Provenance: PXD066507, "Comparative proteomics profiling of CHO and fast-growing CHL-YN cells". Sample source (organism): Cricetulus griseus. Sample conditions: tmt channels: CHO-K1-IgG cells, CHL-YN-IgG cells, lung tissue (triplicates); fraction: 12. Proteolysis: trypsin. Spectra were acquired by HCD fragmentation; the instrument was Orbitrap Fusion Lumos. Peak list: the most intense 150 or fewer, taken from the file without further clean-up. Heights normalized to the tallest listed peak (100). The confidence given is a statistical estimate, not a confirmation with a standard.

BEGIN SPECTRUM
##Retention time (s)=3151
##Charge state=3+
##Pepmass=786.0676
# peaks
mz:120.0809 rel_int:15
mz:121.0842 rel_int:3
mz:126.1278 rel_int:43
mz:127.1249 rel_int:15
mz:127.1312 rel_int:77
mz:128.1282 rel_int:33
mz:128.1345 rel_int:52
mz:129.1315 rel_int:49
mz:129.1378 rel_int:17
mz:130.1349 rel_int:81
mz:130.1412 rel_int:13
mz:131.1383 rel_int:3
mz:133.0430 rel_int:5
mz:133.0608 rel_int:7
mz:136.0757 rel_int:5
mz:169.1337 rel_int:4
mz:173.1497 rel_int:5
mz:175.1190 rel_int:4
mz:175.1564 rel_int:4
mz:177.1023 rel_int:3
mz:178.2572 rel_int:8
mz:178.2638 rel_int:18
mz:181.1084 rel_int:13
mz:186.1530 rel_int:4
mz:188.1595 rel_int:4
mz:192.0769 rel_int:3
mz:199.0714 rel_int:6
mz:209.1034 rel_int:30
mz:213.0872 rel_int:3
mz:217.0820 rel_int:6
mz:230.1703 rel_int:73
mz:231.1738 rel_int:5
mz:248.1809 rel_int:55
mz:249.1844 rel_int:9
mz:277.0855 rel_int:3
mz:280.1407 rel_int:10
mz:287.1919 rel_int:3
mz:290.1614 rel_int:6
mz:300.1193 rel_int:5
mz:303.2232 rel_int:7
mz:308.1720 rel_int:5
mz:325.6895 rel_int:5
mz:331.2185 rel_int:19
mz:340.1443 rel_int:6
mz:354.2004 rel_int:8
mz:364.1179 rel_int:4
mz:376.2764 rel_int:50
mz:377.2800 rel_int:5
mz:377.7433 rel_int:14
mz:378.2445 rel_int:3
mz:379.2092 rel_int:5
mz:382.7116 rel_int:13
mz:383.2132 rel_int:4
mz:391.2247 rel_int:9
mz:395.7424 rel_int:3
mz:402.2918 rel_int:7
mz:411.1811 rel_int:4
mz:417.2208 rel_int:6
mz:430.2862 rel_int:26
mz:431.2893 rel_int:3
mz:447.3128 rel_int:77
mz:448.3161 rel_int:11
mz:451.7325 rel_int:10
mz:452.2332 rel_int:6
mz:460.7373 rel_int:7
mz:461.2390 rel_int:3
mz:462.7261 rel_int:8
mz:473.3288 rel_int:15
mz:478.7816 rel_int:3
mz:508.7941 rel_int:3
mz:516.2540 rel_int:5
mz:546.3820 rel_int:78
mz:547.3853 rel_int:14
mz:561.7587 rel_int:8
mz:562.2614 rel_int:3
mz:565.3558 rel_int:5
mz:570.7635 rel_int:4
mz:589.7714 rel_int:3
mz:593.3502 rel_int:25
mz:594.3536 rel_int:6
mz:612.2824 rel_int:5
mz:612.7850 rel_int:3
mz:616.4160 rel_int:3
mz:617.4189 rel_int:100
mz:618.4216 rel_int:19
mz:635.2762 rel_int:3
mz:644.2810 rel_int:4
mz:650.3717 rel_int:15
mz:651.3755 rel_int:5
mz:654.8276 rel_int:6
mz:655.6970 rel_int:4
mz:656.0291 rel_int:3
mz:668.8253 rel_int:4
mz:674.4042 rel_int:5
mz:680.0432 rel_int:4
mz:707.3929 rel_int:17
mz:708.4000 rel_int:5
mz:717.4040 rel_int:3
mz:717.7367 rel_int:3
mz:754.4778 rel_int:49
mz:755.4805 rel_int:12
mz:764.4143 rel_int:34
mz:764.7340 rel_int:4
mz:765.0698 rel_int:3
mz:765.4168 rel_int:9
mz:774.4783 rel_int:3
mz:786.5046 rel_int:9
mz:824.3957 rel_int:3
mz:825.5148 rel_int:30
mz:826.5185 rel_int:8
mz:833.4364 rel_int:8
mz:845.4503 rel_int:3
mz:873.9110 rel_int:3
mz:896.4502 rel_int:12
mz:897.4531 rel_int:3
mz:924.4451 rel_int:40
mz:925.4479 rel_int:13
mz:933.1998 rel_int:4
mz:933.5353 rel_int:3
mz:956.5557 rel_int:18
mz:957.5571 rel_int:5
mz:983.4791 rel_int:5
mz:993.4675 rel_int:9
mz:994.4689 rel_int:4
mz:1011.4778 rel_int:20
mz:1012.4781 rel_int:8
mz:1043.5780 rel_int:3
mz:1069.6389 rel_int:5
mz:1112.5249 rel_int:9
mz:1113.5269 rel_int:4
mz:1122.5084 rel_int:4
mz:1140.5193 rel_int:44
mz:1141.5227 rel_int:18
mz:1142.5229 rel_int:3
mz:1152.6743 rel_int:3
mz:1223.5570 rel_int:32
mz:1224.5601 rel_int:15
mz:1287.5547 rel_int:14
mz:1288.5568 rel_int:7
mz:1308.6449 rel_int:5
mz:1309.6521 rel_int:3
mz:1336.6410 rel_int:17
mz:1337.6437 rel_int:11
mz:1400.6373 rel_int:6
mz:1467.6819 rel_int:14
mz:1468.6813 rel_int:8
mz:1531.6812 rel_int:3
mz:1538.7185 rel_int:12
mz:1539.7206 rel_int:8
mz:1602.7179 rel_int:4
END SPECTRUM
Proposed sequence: (tmt)-TVYGGGC(cam)SEM(ox)LMAHAVAK(tmt)
Assignment confidence: very high, 99%
PTMs: a TMT 6/10/11-plex tag on the N-terminus, carbamidomethylation on C7, oxidation on M10 and a TMT 6/10/11-plex tag on K18
Formula: C95[13C]8H168N24[15N]2O30S3
Precursor mass error: +0.8 ppm
Backbone bonds with an ion: 17 of 17
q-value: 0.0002
Measured neutral mass: 2355.181 Da
Stretches of unproven order: none
Fragment assignments:
617.42: y4
130.13: tag reporter
546.38: y3
127.13: tag reporter
447.31: y2
230.17: cleaved tag
128.13: tag reporter
376.28: y1
129.13: tag reporter
754.48: y5
1140.52: b9
126.13: tag reporter
924.45: b7
764.41: b6
128.13: tag reporter
1223.56: b10-CH4SO
209.10: internal-AH
825.51: y6
430.29: b2
593.35: b3
1011.48: b8
331.22: b1
618.42: y4 isotope
1141.52: b9 isotope
956.56: y7
1336.64: b11-CH4SO
129.14: tag reporter
707.39: b5
650.37: b4
127.12: tag reporter
1224.56: b10-CH4SO isotope
1467.68: b12-CH4SO
377.74: y5++
1287.55: b10
547.39: y3 isotope
130.14: tag reporter
181.11: internal-AH-CO
925.45: b7 isotope
1538.72: b13-CH4SO
896.45: a7
755.48: y5 isotope
1337.64: b11-CH4SO isotope
448.32: y2 isotope
280.14: internal-AHA
1112.52: a9
993.47: b8-H2O
765.42: b6 isotope
1468.68: b12-CH4SO isotope
826.52: y6 isotope
1539.72: b13-CH4SO isotope
1012.48: b8 isotope
303.22: a1
402.29: a2
1288.56: b10 isotope
1400.64: b11
340.14: internal-MAH
594.35: b3 isotope
217.08: internal-SE
199.07: internal-SE-H2O
379.21: internal-AHAV
1069.64: y8
136.08: Imm-Y
651.38: b4 isotope
308.17: internal-HAV
983.48: a8
377.28: y1 isotope
231.17: cleaved tag isotope
957.56: y7 isotope
133.04: Imm-C(cam)
565.36: a3
708.40: b5 isotope
1113.53: a9 isotope
364.12: internal-SEM(ox)
411.18: internal-MAHA
994.47: b8-H2O isotope
764.73: p-CH4SO+++
1122.51: b9-H2O
1602.72: b13
765.07: p-CH4SO+++ isotope
131.14: tag reporter
277.09: internal-EM(ox)
478.78: y7++
897.45: a7 isotope
873.91: y15-NH3++
431.29: b2 isotope
1142.52: b9 2nd isotope
1531.68: b12
378.24: y5++ isotope
1152.67: y9-CH4SO